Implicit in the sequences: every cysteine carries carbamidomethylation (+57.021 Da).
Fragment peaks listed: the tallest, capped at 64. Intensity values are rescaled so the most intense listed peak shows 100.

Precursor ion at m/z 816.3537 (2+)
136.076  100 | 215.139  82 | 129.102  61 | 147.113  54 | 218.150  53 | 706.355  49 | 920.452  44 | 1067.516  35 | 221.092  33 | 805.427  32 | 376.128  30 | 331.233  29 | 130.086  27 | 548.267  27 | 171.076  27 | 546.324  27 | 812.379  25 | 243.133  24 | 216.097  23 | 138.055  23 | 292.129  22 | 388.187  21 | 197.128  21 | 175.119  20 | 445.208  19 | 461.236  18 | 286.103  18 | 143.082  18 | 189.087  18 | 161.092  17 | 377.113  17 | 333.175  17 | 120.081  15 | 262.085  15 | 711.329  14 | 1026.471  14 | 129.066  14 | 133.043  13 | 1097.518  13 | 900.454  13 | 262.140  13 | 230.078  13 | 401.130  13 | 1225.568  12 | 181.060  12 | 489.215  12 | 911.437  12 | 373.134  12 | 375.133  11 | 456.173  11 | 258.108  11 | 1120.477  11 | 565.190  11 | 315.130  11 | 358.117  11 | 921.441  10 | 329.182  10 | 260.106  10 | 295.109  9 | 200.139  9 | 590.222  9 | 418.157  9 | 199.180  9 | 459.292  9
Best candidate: STDNM(ox)FDVCSQIAK
Chance of being right: 0.99
Lower-ranked matches: none close
Mods: oxidation on M5
Calculated mass: 1630.6967 Da
Precursor mass error: -2.4 ppm
Matched intensity: 47%
Backbone bonds with an ion: 11 of 13
Measured neutral mass: 1630.693 Da
Identified fragments: 120.081: imm. F; 129.102: y1-H2O+; 130.086: y1-NH3+; 133.043: imm. C(cam); 147.113: y1+; 161.092: a2+; 171.076: b2-H2O+; 189.087: b2+; 200.139: y2-H2O+; 218.150: y2+; 286.103: b3-H2O+; 329.182: internal SQI; 331.233: y3+; 358.117: internal CSQ-H2O; 375.133: internal DVC; 376.128: internal CSQ; 377.113: internal DNM(ox); 401.130: b4-NH3+; 418.157: b4+; 459.292: y4+; 489.215: internal CSQI; 546.324: y5+; 565.190: b5+; 706.355: y6+; 805.427: y7+; 920.452: y8+; 1067.516: y9+

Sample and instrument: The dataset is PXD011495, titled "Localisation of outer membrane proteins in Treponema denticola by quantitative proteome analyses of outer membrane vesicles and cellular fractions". The material is from Treponema denticola ATCC 35405. Experimental condition: strain: ATCC 35405. Proteins were proteolysed with trypsin. Spectra from Q Exactive.